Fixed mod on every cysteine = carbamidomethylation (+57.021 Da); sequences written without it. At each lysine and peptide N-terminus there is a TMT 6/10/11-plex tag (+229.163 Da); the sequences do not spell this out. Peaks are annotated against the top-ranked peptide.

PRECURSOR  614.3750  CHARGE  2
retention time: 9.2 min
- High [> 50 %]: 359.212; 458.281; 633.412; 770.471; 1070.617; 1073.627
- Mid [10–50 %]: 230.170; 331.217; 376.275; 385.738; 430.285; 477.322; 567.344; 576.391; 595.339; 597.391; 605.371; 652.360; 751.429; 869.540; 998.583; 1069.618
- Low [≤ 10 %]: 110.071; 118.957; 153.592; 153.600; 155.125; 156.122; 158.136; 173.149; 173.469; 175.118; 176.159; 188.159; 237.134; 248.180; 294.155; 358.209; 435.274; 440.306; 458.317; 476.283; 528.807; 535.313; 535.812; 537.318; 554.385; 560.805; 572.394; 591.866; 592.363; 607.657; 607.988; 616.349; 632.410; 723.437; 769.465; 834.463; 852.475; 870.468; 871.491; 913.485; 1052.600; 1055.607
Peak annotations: 376.275: y1 | 477.322: y2 | 576.391: y3 | 633.412: y4 | 770.471: y5 | 385.738: y5 2+ | 869.540: y6 | 435.274: y6 2+ | 359.212: b1 | 458.281: b2 | 595.339: b3 | 652.360: b4 | 751.429: b5 | 852.475: b6 | 834.463: b6-H2O | 331.217: a1 | 430.285: a2 | 567.344: a3 | 723.437: a5 | 605.371: parent-H2O 2+ | 237.134: internal-VH | 294.155: internal-VHG | 110.071: Imm-H | 230.170: cleaved tag
Rank 1: EVHGVTK (very high)
Mods: only the fixed ones | Formula: C49[13C]8H96N12[15N]2O15 | Monoisotopic mass: 1226.7389 Da | Mass error: -2.8 ppm | Matched intensity: 60% | Cleavages seen: 6 of 6 | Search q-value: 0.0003 | Source protein: Putative cytoplasm protein (CTHT_0039900, G0S8P8) | Protein positions: 129-135 | Protein's organism: Chaetomium thermophilum | Observed mass: 1226.735 Da | Order taken from the database: none

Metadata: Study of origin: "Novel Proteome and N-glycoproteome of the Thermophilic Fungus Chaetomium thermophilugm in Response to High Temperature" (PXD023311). The sample originates from Thermochaetoides thermophila. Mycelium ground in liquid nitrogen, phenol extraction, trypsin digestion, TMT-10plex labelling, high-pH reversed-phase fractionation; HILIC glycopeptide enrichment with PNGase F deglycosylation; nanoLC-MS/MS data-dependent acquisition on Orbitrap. Experimental condition: strain: CGMCC 3.17990; material: mycelium; medium: CCM medium; time: 3 days growth; temperature: 30, 50 and 55 °C mixed in one TMT set; fraction: 1. Peptides were generated by digestion with trypsin. MS instrument: Q Exactive Plus | fragmentation: HCD.